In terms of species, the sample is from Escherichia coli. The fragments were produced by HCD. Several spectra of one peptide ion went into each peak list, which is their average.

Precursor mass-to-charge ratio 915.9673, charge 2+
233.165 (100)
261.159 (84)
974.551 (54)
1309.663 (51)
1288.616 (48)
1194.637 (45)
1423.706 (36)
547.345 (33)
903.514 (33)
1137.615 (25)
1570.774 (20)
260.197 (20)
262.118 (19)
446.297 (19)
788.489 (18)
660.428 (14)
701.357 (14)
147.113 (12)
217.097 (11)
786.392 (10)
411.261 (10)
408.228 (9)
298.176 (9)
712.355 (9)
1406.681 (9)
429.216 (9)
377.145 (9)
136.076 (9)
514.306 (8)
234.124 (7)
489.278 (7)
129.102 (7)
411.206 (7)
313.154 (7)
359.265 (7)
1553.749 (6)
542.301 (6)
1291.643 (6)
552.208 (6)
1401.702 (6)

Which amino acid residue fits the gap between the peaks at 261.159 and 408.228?
Subtraction gives 147.069, which matches the residue mass of phenylalanine (F) (147.068).

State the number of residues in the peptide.
Residues: 16.

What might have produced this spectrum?
FLFNN[Deamidated]GYADQITSVLK
Probability: 0.98

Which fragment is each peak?
147.113 -> y1, 260.197 -> y2, 359.265 -> y3, 446.297 -> y4, 547.345 -> y5, 660.428 -> y6, 788.489 -> y7, 903.514 -> y8, 974.551 -> y9, 1137.615 -> y10, 1194.637 -> y11, 1309.663 -> y12, 1423.706 -> y13, 712.355 -> y13(2+), 1570.774 -> y14, 261.159 -> b2, 408.228 -> b3, 129.102 -> y1-18, 1291.643 -> y12-18, 1406.681 -> y13-17, 233.165 -> a2, 234.124 -> int(FN-28), 262.118 -> int(FN), 377.145 -> int(FNN[Deamidated]), 136.076 -> Y immonium